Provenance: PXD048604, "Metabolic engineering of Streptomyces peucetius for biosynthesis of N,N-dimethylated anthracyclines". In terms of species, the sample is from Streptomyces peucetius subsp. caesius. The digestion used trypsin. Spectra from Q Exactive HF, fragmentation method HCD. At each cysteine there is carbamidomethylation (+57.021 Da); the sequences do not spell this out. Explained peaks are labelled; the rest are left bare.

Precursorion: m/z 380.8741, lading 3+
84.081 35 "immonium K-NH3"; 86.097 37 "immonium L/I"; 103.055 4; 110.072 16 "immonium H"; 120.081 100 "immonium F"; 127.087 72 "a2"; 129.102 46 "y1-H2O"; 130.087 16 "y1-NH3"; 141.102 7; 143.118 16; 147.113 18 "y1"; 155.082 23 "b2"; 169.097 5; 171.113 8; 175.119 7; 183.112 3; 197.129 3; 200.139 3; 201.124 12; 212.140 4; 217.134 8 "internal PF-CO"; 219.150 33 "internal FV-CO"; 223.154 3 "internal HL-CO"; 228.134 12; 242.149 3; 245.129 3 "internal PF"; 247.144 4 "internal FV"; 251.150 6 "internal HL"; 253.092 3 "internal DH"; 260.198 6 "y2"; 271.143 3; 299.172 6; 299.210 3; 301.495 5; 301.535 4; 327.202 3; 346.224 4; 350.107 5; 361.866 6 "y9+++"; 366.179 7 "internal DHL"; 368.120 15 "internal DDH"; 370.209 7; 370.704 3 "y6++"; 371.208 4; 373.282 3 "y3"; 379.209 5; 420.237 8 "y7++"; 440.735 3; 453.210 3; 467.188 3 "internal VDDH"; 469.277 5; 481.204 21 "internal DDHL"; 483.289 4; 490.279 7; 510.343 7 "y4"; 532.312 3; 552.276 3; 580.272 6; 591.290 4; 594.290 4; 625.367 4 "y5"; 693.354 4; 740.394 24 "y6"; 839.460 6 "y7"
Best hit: GPFVDDHLIK [99%]
Elemental formula: C53H81N13O15
Theoretical neutral mass: 1139.5975 Da
Bonds covered: 9 of 9
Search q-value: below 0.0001
Taxon: Streptomyces peucetius
Precursor neutral mass: 1139.600 Da
Stretches of unproven order: none